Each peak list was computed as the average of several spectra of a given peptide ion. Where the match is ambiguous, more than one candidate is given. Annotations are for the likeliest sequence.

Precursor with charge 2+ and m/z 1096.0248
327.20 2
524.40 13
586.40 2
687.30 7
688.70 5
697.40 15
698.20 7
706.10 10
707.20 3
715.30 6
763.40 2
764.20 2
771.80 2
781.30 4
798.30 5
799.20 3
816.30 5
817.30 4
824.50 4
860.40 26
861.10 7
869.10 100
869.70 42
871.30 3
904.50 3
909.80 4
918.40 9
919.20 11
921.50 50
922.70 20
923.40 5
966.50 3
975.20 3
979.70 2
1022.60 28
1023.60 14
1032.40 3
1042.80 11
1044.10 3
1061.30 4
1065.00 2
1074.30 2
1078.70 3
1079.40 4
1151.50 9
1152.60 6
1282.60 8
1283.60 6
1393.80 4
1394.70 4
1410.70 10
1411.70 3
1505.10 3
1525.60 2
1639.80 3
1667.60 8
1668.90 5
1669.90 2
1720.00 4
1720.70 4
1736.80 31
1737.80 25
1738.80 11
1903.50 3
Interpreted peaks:
524.40  y4
687.30  y5 +Y
824.50  y6 +H
921.50  y7 +P
1022.60  y8 +T
1282.60  y10 +ME
1410.70  y11 +Q
706.10  y11^2
1525.60  y12 +D
1736.80  y14 +PN
869.10  y14^2
918.40  y15^2 +V
975.20  y16^2 +I
781.30  b7
1667.60  b14
904.50  y7-NH3
1393.80  y11-NH3
764.20  b7-NH3
860.40  y14-H2O^2 or y14-NH3^2
1151.50  y9 or b10-H2O
1023.60  y8 iso1
1283.60  y10 iso1
1394.70  y11-NH3 iso1
1411.70  y11 iso1
1737.80  y14 iso1
Putative IDs:
* C[+39.9949]VIVPNDQMETPHYHVLR - confident, 99%
Mods: cyclised carbamidomethylation on C1
Calculated monoisotopic mass: 2190.0350 Da
Share of listed intensity explained: 63%
Species: Escherichia coli
Order taken from the database: C1-V2, P5-N6, M9-E10, H15-R18

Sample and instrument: The material is from Escherichia coli. Tandem mass spectra were obtained by CID. MS2 resolution: low (0.5 m/z tolerance).